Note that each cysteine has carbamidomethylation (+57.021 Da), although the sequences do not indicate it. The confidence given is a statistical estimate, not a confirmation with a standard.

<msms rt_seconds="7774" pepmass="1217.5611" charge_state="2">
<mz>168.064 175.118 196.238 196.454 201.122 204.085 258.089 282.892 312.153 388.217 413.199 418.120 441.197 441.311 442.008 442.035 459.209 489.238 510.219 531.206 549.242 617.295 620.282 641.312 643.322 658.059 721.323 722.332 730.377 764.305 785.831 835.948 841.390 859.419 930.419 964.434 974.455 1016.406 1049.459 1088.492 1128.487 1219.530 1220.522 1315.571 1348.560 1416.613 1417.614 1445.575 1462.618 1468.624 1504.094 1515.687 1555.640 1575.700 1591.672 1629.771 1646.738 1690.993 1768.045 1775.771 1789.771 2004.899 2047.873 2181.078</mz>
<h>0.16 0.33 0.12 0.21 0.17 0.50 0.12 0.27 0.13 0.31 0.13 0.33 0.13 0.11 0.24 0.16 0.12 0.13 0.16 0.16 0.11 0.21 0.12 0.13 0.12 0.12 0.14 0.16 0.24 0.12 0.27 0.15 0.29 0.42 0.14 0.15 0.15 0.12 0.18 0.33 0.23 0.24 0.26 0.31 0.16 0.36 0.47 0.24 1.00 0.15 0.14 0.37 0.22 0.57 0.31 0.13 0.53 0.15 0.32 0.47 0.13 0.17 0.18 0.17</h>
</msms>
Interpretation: ETVTDLEAINEMNDELQENAR
Estimated confidence: secure
PTMs: none; Elemental formula: C98H160N28O42S; Calculated monoisotopic mass: 2433.0966 Da; Share of listed intensity explained: 39%; Bond coverage: 12 of 20; From protein: Dynactin subunit 1 (DCTN1, A0A671VQY2); Location: 460-480; Taxon: Sparus aurata
Fragment ions:
- y(1), 175.118
- b(3)-H2O, 312.153
- b(4)-H2O, 413.199
- internal TDLE, 459.209
- y(4), 489.238
- y(5), 617.295
- b(6)-H2O, 641.312
- y(6), 730.377
- b(8)-H2O, 841.390
- y(7), 859.419
- y(8), 974.455
- y(9), 1088.492
- y(10), 1219.530
- y(11), 1348.560
- y(12)-NH3, 1445.575
- y(12), 1462.618
- b(14), 1575.700
- y(14), 1646.738
- y(15), 1775.771
Likely interfering peptide: LVSSPCCIVTSTYGWTANMER (2+), giving y(4) 549.242, y(5) 620.282, y(6) 721.323, y(11) 1315.571, y(12) 1416.613, y(13) 1515.687

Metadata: The sample was taken from Sparus aurata. Sample conditions: material: skin mucus; treatment: hypoxia. The enzyme used for digestion was trypsin. Source instrument: Q Exactive.